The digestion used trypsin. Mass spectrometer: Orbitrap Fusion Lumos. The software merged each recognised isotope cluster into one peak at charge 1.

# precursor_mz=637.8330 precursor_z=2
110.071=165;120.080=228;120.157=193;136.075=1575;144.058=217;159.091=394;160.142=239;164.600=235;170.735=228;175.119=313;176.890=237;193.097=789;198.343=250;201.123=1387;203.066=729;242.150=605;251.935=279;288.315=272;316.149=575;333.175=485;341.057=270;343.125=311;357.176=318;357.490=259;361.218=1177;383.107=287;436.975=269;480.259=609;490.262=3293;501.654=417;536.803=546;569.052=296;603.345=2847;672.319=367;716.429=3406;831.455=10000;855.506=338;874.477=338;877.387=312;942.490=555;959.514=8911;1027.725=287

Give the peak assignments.
175.119 y1; 361.218 y3; 490.262 y4; 603.345 y5; 716.429 y6; 831.455 y7; 959.514 y8; 480.259 y8^2+; 536.803 y9^2+; 203.066 b2; 316.149 b3; 672.319 b6; 942.490 y8-NH3; 242.150 IQ internal; 357.176 DIQ internal

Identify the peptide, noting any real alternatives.
SDIQDLLESVR (prob. 99%)

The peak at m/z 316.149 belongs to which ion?
m/z 316.149 represents b3, namely the first 3 residues (SDI), charge 1+.